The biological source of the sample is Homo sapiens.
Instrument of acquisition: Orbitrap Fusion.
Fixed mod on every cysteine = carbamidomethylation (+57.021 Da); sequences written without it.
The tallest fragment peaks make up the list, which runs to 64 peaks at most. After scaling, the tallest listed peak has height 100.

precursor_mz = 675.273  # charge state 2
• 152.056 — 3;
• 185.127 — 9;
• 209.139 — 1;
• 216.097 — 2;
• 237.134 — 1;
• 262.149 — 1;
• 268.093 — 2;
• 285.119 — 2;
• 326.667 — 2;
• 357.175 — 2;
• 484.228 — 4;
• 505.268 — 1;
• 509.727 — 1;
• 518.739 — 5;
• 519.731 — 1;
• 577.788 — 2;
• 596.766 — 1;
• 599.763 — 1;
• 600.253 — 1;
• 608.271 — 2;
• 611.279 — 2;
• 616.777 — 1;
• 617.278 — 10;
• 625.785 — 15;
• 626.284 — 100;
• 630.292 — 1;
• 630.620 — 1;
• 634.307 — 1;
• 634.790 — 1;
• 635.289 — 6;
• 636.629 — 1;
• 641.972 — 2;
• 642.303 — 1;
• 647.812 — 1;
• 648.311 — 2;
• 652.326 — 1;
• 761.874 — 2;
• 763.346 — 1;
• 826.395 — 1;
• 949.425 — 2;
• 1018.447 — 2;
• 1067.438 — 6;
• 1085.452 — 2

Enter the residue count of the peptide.
10 amino acid residues.

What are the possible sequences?
SQS[Phospho]WEER[Label:13C(6)15N(4)]GDR[Label:13C(6)15N(4)] [99%]

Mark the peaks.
{"y1": 185.127, "b2": 216.097, "b3-98": 285.119, "y5^2+": 326.667, "y3": 357.175, "y7^2+": 484.228, "y4-18": 505.268, "y8-98^2+": 518.739, "int(WEER[Label:13C(6)15N(4)])": 611.279, "precursor-98^2+": 626.284, "y5": 652.326, "b9-98": 1067.438}

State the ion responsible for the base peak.
At m/z 626.284: precursor-98^2+, corresponding to the whole peptide after loss of phosphoric acid.

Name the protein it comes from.
GRB10-interacting GYF protein 2 (GIGYF2, Q6Y7W6), residues 158 to 167.